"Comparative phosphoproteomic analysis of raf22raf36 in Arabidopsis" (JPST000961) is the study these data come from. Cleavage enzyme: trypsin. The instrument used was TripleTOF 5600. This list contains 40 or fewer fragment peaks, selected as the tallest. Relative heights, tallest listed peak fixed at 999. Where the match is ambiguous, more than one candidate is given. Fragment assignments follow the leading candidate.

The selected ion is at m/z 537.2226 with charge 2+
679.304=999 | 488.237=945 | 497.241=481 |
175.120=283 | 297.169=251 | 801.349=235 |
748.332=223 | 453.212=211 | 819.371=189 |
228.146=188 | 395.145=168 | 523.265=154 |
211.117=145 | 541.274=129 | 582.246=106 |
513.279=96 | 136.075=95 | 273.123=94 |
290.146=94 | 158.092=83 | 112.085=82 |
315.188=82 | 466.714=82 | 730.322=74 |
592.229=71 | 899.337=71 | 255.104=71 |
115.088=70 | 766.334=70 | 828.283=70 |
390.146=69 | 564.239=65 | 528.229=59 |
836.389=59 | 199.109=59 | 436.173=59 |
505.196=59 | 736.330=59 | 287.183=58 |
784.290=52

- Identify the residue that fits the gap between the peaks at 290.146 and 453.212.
  Subtraction gives 163.066, which matches the residue mass of tyrosine (Y) (163.063).

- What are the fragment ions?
  m/z 136.075: imm. Y
m/z 158.092: y1-NH3
m/z 175.120: y1
m/z 211.117: b2-NH3
m/z 228.146: b2
m/z 273.123: y2-NH3
m/z 290.146: y2
m/z 297.169: b3-H3PO4
m/z 395.145: b3
m/z 453.212: y3
m/z 488.237: parent-H3PO4²⁺
m/z 505.196: internal-PEYD
m/z 523.265: b5-H3PO4
m/z 528.229: parent-H2O²⁺
m/z 564.239: y4-H2O
m/z 582.246: y4
m/z 679.304: y5
m/z 748.332: y6-H3PO4
m/z 784.290: b6
m/z 801.349: b7-H3PO4
m/z 828.283: y6-H2O
m/z 899.337: b7

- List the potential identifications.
  1. ARS[+79.9663]PEYDR (prob. 99%)

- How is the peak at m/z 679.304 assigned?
  The m/z 679.304 peak is y5, meaning the last 5 residues (PEYDR), charge 1+.